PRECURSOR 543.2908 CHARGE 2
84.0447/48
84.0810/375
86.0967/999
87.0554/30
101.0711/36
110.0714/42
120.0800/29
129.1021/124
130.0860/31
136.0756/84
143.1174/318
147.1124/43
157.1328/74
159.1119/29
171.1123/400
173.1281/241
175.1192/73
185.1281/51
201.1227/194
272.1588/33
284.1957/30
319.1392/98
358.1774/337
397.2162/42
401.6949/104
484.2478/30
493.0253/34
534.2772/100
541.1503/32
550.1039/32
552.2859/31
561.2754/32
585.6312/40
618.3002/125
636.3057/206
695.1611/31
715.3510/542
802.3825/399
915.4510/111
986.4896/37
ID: VAISPGK[GG]HY (firm, 99%)
Mods: a diglycine remnant of ubiquitin on K7 | Calculated mass: 1084.5665 Da | Backbone bonds with an ion: 6 of 8 | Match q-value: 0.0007 | Source protein: Protein mono-ADP-ribosyltransferase PARP14 (Parp14, Q2EMV9) | Residues: 469-477 | Organism: Mus musculus
Interpreted peaks:
84.0447/48 [?]
84.0810/375 [?]
86.0967/999 [immonium L/I]
87.0554/30 [?]
101.0711/36 [?]
110.0714/42 [immonium H]
120.0800/29 [?]
129.1021/124 [?]
130.0860/31 [?]
136.0756/84 [immonium Y]
143.1174/318 [a2]
147.1124/43 [?]
157.1328/74 [AI-CO internal]
159.1119/29 [?]
171.1123/400 [b2]
173.1281/241 [IS-CO internal]
175.1192/73 [?]
185.1281/51 [AI internal]
201.1227/194 [IS internal]
272.1588/33 [AIS internal]
284.1957/30 [b3]
319.1392/98 [y2]
358.1774/337 [y5++]
397.2162/42 [PGK[GG] internal]
401.6949/104 [y6++]
484.2478/30 [SPGK[GG] internal]
493.0253/34 [?]
534.2772/100 [PGK[GG]H internal]
541.1503/32 [?]
550.1039/32 [?]
552.2859/31 [?]
561.2754/32 [y3]
585.6312/40 [?]
618.3002/125 [y4]
636.3057/206 [?]
695.1611/31 [?]
715.3510/542 [y5]
802.3825/399 [y6]
915.4510/111 [?]
986.4896/37 [?]

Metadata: The sample was taken from Mus musculus. Sample conditions: material: macrophages; treatment: lipopolysaccharide; extract: K-ε-GG ubiquitin remnant peptide enrichment. Proteolysis: trypsin. MS instrument: Q Exactive | fragmentation: HCD.